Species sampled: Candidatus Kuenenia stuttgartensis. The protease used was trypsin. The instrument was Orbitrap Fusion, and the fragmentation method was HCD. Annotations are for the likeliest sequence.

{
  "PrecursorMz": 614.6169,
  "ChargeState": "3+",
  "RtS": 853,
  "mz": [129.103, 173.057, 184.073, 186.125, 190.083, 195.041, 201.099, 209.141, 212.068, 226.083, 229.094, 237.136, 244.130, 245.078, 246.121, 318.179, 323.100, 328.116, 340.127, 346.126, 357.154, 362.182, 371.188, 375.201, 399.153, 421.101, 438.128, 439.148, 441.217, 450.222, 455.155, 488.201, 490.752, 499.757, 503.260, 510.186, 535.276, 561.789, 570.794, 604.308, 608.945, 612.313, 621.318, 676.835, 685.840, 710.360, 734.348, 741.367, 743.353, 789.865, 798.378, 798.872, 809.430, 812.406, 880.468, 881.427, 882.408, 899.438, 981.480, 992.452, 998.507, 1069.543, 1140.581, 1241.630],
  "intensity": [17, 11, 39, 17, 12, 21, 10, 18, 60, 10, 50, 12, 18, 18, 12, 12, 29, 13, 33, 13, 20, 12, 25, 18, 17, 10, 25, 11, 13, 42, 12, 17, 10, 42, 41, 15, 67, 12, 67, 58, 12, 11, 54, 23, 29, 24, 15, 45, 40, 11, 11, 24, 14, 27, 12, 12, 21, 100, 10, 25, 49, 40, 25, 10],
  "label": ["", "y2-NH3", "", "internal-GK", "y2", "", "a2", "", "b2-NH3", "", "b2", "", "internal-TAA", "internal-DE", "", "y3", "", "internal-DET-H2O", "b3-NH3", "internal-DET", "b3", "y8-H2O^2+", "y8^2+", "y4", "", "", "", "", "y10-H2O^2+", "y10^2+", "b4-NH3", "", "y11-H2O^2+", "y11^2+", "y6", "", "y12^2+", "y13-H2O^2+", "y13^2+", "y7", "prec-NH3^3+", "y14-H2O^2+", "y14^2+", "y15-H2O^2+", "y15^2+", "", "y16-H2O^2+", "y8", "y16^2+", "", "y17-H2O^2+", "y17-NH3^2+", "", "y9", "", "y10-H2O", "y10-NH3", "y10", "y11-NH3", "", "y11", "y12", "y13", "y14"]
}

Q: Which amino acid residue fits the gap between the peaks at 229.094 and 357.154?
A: Gap 128.060: glutamine (Q), residue mass 128.059.

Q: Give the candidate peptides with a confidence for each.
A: NNQDETAAVSAHTGAGKGN, probability 0.99

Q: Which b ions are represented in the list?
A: b2 and b3.